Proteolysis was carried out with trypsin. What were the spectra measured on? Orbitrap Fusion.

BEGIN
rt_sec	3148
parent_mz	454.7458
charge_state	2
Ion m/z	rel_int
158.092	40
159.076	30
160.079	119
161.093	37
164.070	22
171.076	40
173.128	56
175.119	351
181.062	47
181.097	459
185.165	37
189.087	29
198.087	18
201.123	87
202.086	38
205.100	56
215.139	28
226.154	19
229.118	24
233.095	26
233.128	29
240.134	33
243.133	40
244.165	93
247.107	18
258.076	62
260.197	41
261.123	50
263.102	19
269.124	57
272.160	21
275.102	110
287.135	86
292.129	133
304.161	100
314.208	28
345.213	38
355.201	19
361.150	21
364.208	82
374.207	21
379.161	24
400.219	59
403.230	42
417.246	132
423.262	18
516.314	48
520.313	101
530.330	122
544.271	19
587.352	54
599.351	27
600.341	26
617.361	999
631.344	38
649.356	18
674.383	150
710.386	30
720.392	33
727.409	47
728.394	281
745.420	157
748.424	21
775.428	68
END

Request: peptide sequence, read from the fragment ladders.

The neutral mass is 907.477 Da for the 2+ precursor at m/z 454.7458.

y series | from C-terminus | start H2O + H+ (19.018):
y1 175.119: +156.101 = R
y2 304.161: +129.042 = E
y3 417.246: +113.085 = L/I
y4 530.330: +113.084 = L/I
y5 617.361: +87.031 = S
y6 745.420: +128.059 = Q
MH+ minus the last y ion: 163.06 = Y

b series, read from the N-terminus, beginning at a proton (1.007):
b2 292.129: +291.122 = a mass that would fit Q + Y
b3 379.161: +87.032 = S

The peptide comes out as YQSLIER, calculated mass 907.476 Da. The ladders do not distinguish L from I.

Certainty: secure, 99%
Identified fragments:
y1-NH3 158.092
internal SL-CO 173.128
y1 175.119
internal SL 201.123
internal IE-CO 215.139
internal IE 243.133
b2-NH3 275.102
y2-NH3 287.135
b2 292.129
y2 304.161
internal SLI 314.208
b3-H2O 361.150
y6-H2O++ 364.208
b3 379.161
y3-NH3 400.219
y3 417.246
y4 530.330
y5-H2O 599.351
y5 617.361
y6-H2O 727.409
y6-NH3 728.394
y6 745.420
Likely co-fragmented peptide: MTSALIDR (2+), giving b2 233.095, y3 403.230, y4 516.314, y5 587.352, y6 674.383, y7 775.428